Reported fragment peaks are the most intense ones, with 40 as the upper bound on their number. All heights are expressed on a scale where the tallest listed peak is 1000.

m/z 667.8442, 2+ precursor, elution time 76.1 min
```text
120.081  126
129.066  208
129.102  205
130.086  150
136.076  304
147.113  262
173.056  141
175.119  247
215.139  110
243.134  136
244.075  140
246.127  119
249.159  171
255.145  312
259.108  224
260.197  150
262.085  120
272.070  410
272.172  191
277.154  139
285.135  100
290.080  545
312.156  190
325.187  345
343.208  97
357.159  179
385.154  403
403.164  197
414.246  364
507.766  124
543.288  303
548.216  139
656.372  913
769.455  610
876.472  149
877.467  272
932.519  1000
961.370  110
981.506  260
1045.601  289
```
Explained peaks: 175.119 [y1] | 272.172 [y2] | 343.208 [y3] | 414.246 [y4] | 543.288 [y5] | 656.372 [y6] | 769.455 [y7] | 932.519 [y8] | 1045.601 [y9] | 290.080 [b2] | 403.164 [b3] | 255.145 [y2-NH3] | 272.070 [b2-H2O] | 385.154 [b3-H2O] | 548.216 [b4-H2O] | 262.085 [a2] | 215.139 [IE-CO internal] | 243.134 [IE internal] | 249.159 [IY-CO internal] | 277.154 [IY internal] | 136.076 [imm. Y]
Ranking:
  EC[+57.0215]IYIIEAAPR	tentative, 50%
  EC[+57.0215]IYILEAAPR	tentative, 50%
Mass alone cannot separate the I and L versions.

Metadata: The sample was sourced from Homo sapiens. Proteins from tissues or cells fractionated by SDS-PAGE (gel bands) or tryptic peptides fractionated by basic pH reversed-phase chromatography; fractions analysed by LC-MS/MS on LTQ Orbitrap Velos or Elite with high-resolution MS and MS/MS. Recorded for this sample: clinical group: histologically normal; time: fetal; material: brain; extract: basic reversed-phase peptide fractionation; method: basic reversed-phase fractionation, LTQ Orbitrap Elite; fraction: 06. The digestion used trypsin. Ions fragmented via HCD.